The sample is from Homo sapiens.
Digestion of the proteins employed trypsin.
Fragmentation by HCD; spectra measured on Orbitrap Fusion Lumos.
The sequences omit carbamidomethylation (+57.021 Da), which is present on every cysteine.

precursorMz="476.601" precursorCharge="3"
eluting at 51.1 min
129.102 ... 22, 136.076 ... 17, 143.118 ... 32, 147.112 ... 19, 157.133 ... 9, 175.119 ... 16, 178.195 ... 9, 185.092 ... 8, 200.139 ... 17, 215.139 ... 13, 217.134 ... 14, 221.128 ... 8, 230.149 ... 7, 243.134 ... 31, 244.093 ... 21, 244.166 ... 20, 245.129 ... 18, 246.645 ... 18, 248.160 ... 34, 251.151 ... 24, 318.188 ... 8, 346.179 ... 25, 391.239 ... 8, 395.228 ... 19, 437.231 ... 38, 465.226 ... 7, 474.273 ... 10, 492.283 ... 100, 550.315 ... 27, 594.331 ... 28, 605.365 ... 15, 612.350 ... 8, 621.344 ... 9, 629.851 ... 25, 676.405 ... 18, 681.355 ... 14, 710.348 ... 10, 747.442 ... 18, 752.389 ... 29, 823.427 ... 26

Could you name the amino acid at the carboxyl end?
Lysine, written K.

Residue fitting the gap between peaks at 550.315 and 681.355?
The residue matching the gap of 131.040 is methionine (M), residue mass 131.040.

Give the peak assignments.
147.112 is y1 | 248.160 is y2 | 395.228 is y3 | 492.283 is y4 | 246.645 is y4++ | 605.365 is y5 | 676.405 is y6 | 747.442 is y7 | 251.151 is b2 | 437.231 is b3 | 550.315 is b4 | 681.355 is b5 | 752.389 is b6 | 823.427 is b7 | 129.102 is y1-H2O | 230.149 is y2-H2O | 474.273 is y4-H2O | 217.134 is int. PF-CO | 245.129 is int. PF | 346.179 is int. PFT

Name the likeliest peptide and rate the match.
{"IHWLMAALPFTK": 0.99}

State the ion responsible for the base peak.
Ion y4 is the peak at m/z 492.283: the last 4 residues (PFTK), charge 1+.

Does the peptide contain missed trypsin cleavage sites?
No, none.

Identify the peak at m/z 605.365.
The signal at m/z 605.365 corresponds to y5, namely the last 5 residues (LPFTK), charge 1+.